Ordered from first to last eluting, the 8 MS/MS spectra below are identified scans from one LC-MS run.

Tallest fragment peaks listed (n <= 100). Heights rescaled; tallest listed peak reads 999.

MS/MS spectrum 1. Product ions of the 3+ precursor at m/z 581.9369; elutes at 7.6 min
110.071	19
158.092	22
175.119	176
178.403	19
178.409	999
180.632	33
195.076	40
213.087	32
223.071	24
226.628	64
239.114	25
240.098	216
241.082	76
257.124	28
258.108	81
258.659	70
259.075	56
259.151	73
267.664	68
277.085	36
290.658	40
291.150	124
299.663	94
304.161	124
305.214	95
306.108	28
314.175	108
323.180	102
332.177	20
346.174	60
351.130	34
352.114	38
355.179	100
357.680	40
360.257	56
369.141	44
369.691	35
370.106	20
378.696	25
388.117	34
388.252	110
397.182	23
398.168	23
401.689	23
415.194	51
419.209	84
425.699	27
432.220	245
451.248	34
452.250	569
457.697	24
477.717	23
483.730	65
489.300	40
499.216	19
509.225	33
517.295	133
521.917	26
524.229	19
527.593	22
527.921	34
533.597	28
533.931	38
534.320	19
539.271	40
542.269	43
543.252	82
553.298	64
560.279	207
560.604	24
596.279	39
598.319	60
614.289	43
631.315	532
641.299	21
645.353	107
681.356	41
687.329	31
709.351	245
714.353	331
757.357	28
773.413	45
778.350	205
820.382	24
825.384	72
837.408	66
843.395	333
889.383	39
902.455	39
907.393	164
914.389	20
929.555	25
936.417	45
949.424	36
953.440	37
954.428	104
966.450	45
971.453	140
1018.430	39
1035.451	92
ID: [+304.2071]-M[+15.9949]EQQEM[+15.9949]AQQER
Conf.: confident, 99%
Precursor mass error: +0.0 ppm
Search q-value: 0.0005
Protein's organism: Homo sapiens
Precursor neutral mass: 1742.789 Da
Assigned peaks: 158.092 y1-17 | 175.119 y1 | 304.161 y2 | 305.214 intact tag | 415.194 y3-17 | 432.220 y3 | 452.250 b1 | 509.225 y8-18^2 | 517.295 b2-64 | 542.269 y4-18 | 543.252 y4-17 | 553.298 a2 | 560.279 y4 | 560.604 parent-64^3 | 614.289 y5-17 | 631.315 y5 | 645.353 b3-64 | 681.356 a3 | 709.351 b3 | 714.353 y6-64 | 773.413 b4-64 | 778.350 y6 | 820.382 b4-17 | 837.408 b4 | 843.395 y7-64 | 889.383 y7-18 | 902.455 b5-64 | 907.393 y7 | 949.424 b5-17 | 966.450 b5 | 971.453 y8-64 | 1018.430 y8-17 | 1035.451 y8

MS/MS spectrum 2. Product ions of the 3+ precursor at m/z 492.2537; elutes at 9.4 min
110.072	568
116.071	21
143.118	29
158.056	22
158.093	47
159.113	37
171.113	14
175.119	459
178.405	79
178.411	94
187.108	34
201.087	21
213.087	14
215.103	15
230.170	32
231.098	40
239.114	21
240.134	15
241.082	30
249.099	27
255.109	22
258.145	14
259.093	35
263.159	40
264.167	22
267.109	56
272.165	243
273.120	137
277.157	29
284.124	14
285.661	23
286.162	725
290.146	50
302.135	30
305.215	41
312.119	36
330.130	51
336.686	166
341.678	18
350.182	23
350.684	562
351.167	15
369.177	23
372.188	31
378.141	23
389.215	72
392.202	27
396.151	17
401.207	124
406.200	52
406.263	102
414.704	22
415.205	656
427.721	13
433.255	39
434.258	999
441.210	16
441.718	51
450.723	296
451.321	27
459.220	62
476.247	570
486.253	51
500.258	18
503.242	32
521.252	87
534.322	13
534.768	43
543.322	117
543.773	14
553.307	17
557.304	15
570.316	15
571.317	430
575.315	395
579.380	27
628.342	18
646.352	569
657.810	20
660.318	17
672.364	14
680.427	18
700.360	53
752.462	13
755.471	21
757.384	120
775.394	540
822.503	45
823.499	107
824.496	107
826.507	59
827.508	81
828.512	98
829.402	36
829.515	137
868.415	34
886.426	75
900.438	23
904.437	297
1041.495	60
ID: [+304.2071]-EHEEAVSVDR
Conf.: confident, 99%
Precursor mass error: +0.6 ppm
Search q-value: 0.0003
Protein's organism: Homo sapiens
Precursor neutral mass: 1473.739 Da
Assigned peaks: 110.072 immonium H | 143.118 internal AV-28 | 158.093 y1-17 | 159.113 internal VS-28 | 171.113 internal AV | 175.119 y1 | 187.108 internal VS | 201.087 internal EA | 215.103 internal VD | 231.098 internal EE-28 | 239.114 internal HE-28 | 240.134 internal AVS-18 | 241.082 internal EE-18 | 249.099 internal HE-18 | 258.145 internal AVS | 259.093 internal EE | 267.109 internal HE | 273.120 y2-17 | 277.157 b2-18^2 | 284.124 internal SVD-18 | 286.162 b2^2 | 290.146 y2 | 302.135 internal SVD | 305.215 intact tag | 312.119 internal EEA-18 | 330.130 internal EEA | 341.678 b3-18^2 | 350.684 b3^2 | 372.188 y3-17 | 378.141 internal HEE-18 | 389.215 y3 | 396.151 internal HEE | 406.200 b4-18^2 | 406.263 a1 | 415.205 b4^2 | 434.258 b1 | 441.718 b5-18^2 | 450.723 b5^2 | 459.220 y4-17 | 476.247 y4 | 486.253 parent-18^3 | 500.258 b6^2 | 521.252 y9^2 | 534.768 b7-18^2 | 543.322 a2 | 543.773 b7^2 | 553.307 b2-18 | 557.304 y5-18 | 571.317 b2 | 575.315 y5 | 628.342 y6-18 | 646.352 y6 | 672.364 a3 | 700.360 b3 | 757.384 y7-18 | 775.394 y7 | 829.402 b4 | 886.426 y8-18 | 900.438 b5 | 904.437 y8 | 1041.495 y9

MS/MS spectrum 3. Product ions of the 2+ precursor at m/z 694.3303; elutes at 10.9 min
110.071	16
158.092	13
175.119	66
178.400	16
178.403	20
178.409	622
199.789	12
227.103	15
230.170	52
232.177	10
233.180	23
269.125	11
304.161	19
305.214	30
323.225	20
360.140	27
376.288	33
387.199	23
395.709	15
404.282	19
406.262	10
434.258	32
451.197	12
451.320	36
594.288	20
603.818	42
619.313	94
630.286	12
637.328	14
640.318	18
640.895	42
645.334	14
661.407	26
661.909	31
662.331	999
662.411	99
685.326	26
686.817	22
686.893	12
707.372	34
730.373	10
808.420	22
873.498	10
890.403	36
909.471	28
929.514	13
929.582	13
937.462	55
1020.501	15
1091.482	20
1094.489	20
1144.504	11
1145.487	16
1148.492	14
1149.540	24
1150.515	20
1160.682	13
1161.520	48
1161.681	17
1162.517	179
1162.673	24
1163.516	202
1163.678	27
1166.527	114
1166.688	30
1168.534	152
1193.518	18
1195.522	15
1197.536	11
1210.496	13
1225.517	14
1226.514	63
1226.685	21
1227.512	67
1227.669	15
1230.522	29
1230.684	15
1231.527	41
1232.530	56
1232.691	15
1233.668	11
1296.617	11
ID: [+304.2071]-EC[+57.0215]LTEM[+15.9949]ER
Conf.: probable, 90%
Precursor mass error: +1.2 ppm
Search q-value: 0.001
Protein's organism: Homo sapiens
Precursor neutral mass: 1386.646 Da
Assigned peaks: 158.092 y1-17 | 175.119 y1 | 304.161 y2 | 305.214 intact tag | 387.199 y3-64 | 406.262 a1 | 434.258 b1 | 451.197 y3 | 594.288 b2 | 662.331 parent-64^2 | 685.326 parent-18^2 | 707.372 b3 | 730.373 y6-64 | 808.420 b4 | 890.403 y7-64 | 909.471 a5 | 937.462 b5 | 1020.501 b6-64 | 1149.540 b7-64 | 1195.522 b7-18

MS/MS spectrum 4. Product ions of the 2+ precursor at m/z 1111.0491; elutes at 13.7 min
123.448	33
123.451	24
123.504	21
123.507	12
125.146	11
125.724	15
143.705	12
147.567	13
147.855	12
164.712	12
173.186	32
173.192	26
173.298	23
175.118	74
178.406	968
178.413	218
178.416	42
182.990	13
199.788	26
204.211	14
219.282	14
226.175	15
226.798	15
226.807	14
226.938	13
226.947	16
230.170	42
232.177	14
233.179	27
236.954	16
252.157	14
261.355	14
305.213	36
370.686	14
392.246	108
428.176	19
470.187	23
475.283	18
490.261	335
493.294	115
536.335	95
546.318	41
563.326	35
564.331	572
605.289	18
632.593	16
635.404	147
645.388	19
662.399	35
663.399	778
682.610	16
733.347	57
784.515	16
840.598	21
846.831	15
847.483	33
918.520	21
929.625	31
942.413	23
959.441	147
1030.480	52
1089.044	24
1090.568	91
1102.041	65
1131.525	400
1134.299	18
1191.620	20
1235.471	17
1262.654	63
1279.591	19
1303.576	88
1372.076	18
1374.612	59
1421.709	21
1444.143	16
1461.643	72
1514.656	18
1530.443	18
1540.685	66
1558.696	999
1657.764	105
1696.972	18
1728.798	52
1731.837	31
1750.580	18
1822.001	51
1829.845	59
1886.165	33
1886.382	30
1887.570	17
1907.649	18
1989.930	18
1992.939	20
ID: [+304.2071]-STAVPSAGDTAPEQDSVER
Conf.: confident, 99%
Precursor mass error: +0.3 ppm
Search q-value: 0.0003
Protein's organism: Homo sapiens
Precursor neutral mass: 2220.084 Da
Assigned peaks: 175.118 y1 | 305.213 intact tag | 392.246 b1 | 428.176 internal PSAGD | 470.187 internal PEQD | 475.283 b2-18 | 490.261 y4 | 493.294 b2 | 536.335 a3 | 546.318 b3-18 | 564.331 b3 | 605.289 y5 | 635.404 a4 | 645.388 b4-18 | 663.399 b4 | 733.347 y6 | 847.483 b6 | 918.520 b7 | 942.413 y8-17 | 959.441 y8 | 1030.480 y9 | 1090.568 b9 | 1102.041 parent-18^2 | 1131.525 y10 | 1191.620 b10 | 1262.654 b11 | 1303.576 y12 | 1374.612 y13 | 1461.643 y14 | 1540.685 y15-18 | 1558.696 y15 | 1657.764 y16 | 1728.798 y17 | 1731.837 b15 | 1829.845 y18

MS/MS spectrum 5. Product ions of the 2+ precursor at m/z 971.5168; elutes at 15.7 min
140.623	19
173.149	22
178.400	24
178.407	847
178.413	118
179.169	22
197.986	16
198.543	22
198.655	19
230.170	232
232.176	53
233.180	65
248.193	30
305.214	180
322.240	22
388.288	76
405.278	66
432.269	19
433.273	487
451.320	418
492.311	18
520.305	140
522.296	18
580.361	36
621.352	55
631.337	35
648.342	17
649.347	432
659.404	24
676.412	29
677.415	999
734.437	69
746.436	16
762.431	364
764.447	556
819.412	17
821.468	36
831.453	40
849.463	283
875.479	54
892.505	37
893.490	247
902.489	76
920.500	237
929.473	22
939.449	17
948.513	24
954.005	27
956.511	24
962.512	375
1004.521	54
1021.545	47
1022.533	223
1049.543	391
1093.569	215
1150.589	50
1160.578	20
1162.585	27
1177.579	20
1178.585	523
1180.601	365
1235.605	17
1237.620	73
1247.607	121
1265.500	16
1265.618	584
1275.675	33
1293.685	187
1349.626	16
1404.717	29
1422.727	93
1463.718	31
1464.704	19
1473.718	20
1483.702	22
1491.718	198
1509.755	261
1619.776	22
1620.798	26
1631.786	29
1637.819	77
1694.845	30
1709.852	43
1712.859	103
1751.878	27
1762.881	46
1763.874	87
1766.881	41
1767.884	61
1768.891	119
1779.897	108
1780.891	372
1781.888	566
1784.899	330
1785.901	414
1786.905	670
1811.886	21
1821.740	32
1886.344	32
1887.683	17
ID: [+304.2071]-QSELSAEESPEK[+304.2071]
Conf.: confident, 99%
Precursor mass error: +0.1 ppm
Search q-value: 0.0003
Protein's organism: Homo sapiens
Precursor neutral mass: 1941.019 Da
Assigned peaks: 305.214 intact tag | 405.278 a1 | 433.273 b1 | 451.320 y1 | 492.311 a2 | 520.305 b2 | 580.361 y2 | 621.352 a3 | 631.337 b3-18 | 649.347 b3 | 659.404 y3-18 | 677.415 y3 | 734.437 a4 | 746.436 y4-18 | 762.431 b4 | 764.447 y4 | 821.468 a5 | 831.453 b5-18 | 849.463 b5 | 875.479 y5-18 | 892.505 a6 | 893.490 y5 | 902.489 b6-18 | 920.500 b6 | 962.512 parent-18^2 | 1004.521 y6-18 | 1021.545 a7 | 1022.533 y6 | 1049.543 b7 | 1093.569 y7 | 1150.589 a8 | 1160.578 b8-18 | 1162.585 y8-18 | 1178.585 b8 | 1180.601 y8 | 1237.620 a9 | 1247.607 b9-18 | 1265.618 b9 | 1275.675 y9-18 | 1293.685 y9 | 1404.717 y10-18 | 1422.727 y10 | 1463.718 a11 | 1491.718 b11 | 1509.755 y11

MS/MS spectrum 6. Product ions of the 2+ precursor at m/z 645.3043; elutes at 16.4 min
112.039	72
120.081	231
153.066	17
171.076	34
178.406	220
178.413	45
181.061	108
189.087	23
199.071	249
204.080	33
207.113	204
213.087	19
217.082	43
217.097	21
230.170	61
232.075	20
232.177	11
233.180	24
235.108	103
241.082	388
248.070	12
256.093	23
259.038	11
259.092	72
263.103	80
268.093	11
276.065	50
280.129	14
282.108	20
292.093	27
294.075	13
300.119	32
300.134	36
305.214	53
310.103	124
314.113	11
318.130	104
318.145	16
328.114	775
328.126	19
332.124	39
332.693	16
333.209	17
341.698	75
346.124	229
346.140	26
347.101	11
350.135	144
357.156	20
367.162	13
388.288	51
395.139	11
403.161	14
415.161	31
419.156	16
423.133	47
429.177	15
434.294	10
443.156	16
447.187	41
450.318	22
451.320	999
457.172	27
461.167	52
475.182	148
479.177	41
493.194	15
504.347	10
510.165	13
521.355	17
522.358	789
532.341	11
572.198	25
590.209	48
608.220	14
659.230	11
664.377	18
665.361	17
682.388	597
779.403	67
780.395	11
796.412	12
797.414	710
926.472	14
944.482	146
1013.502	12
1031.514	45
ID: [+42.0106]-SESFDC[+57.0215]AK[+304.2071]
Conf.: confident, 99%
Precursor mass error: +0.8 ppm
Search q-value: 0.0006
Protein's organism: Homo sapiens
Precursor neutral mass: 1288.594 Da
Assigned peaks: 120.081 immonium F | 189.087 internal ES-28 | 199.071 internal ES-18 | 204.080 internal C[+57.0215]A-28 | 207.113 internal SF-28 | 217.082 internal ES | 217.097 internal SF-18 | 232.075 internal C[+57.0215]A | 235.108 internal SF | 241.082 b2-18 | 248.070 internal DC[+57.0215]-28 | 259.092 b2 | 263.103 internal FD | 276.065 internal DC[+57.0215] | 305.214 intact tag | 318.130 a3 | 328.114 b3-18 | 332.124 internal SFD-18 | 346.124 b3 | 347.101 internal DC[+57.0215]A | 350.135 internal SFD | 423.133 internal FDC[+57.0215] | 434.294 y1-17 | 451.320 y1 | 475.182 b4-18 | 479.177 internal ESFD | 493.194 b4 | 504.347 y2-18 | 510.165 internal SFDC[+57.0215] | 522.358 y2 | 590.209 b5-18 | 608.220 b5 | 664.377 y3-18 | 665.361 y3-17 | 682.388 y3 | 779.403 y4-18 | 780.395 y4-17 | 797.414 y4 | 926.472 y5-18 | 944.482 y5 | 1013.502 y6-18 | 1031.514 y6

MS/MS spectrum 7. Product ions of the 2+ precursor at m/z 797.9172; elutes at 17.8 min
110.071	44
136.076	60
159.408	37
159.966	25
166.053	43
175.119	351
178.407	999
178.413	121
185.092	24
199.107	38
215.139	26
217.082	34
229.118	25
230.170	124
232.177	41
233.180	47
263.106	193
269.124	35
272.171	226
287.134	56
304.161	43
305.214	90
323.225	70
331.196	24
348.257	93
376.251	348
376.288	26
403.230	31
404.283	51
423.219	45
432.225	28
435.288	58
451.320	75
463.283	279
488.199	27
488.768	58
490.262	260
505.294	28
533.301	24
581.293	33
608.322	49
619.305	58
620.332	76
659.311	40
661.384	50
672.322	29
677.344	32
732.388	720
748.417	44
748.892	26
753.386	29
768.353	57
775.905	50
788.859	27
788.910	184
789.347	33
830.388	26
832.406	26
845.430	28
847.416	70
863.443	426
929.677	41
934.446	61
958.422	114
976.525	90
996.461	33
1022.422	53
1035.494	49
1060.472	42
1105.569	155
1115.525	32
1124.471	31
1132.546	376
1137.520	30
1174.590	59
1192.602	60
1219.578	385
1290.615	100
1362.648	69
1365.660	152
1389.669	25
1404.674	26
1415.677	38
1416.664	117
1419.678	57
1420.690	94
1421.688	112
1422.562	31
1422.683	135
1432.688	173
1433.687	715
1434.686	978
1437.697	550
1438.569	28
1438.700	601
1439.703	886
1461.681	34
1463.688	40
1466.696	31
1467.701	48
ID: [+304.2071]-ASPTSDIESVER
Conf.: confident, 99%
Precursor mass error: +1.7 ppm
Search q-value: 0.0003
Protein's organism: Homo sapiens
Precursor neutral mass: 1593.820 Da
Assigned peaks: 175.119 y1 | 287.134 y2-17 | 304.161 y2 | 305.214 intact tag | 348.257 a1 | 376.251 b1 | 403.230 y3 | 435.288 a2 | 463.283 b2 | 490.262 y4 | 619.305 y5 | 661.384 b4 | 732.388 y6 | 748.417 b5 | 788.910 parent-18^2 | 830.388 y7-17 | 845.430 b6-18 | 847.416 y7 | 863.443 b6 | 934.446 y8 | 976.525 b7 | 1035.494 y9 | 1105.569 b8 | 1115.525 y10-17 | 1132.546 y10 | 1174.590 b9-18 | 1192.602 b9 | 1219.578 y11

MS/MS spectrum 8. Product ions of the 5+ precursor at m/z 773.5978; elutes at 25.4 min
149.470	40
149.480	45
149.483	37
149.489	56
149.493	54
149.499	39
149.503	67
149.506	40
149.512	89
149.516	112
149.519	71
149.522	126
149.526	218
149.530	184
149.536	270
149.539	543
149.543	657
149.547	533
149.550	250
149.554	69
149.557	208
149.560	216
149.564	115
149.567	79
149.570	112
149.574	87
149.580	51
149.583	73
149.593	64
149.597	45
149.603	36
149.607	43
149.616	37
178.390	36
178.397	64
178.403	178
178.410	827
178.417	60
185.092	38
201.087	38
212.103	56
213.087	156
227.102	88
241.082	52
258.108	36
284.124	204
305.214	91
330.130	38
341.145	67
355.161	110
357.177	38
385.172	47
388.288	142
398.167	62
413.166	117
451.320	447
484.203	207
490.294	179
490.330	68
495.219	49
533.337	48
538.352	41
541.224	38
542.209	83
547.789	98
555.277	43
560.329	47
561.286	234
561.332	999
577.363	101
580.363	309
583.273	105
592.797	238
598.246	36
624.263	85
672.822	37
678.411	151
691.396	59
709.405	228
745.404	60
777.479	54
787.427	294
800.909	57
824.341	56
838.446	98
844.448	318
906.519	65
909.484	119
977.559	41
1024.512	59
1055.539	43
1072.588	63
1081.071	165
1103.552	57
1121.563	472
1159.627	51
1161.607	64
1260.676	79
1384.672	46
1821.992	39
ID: [+304.2071]-GGAAPEGPNEAEVTSGK[+304.2071]PEQEVPDAEEEK[+304.2071]
Conf.: confident, 99%
Precursor mass error: -0.1 ppm
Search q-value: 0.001
Protein's organism: Homo sapiens
Precursor neutral mass: 3862.953 Da
Assigned peaks: 284.124 internal PEG | 305.214 intact tag | 330.130 internal EAE | 341.145 internal PNE | 355.161 internal PEQ | 357.177 internal QEV | 398.167 internal EGPN | 413.166 internal PDAE | 451.320 y1 | 484.203 internal PEQE | 490.294 b3 | 495.219 internal PEGPN | 533.337 a4 | 541.224 internal PNEAE | 542.209 internal PDAEE | 561.286 y7^2 | 561.332 b4 | 577.363 internal SGK[+304.2071] | 580.363 y2 | 583.273 internal PEQEV | 624.263 internal PEGPNE | 678.411 internal TSGK[+304.2071] | 691.396 y3-18 | 709.405 y3 | 787.427 b6 | 838.446 y4 | 844.448 b7 | 909.484 y5 | 1024.512 y6 | 1055.539 b9 | 1081.071 b17^2 | 1103.552 y7-18 | 1121.563 y7 | 1384.672 b12

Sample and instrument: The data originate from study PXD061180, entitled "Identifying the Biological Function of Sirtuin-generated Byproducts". Material from Homo sapiens was analysed. Experimental condition: strain: HCT116; material: cell lysate; extract: soluble fraction after 48-58 °C heat gradient; multiplexed treatments: water control, O-acetyl-ADP-ribose, ADP-ribose, nicotinamide, NAD, AMP (1 mM each). The digestion used trypsin. Measured on Orbitrap Fusion Lumos (HCD).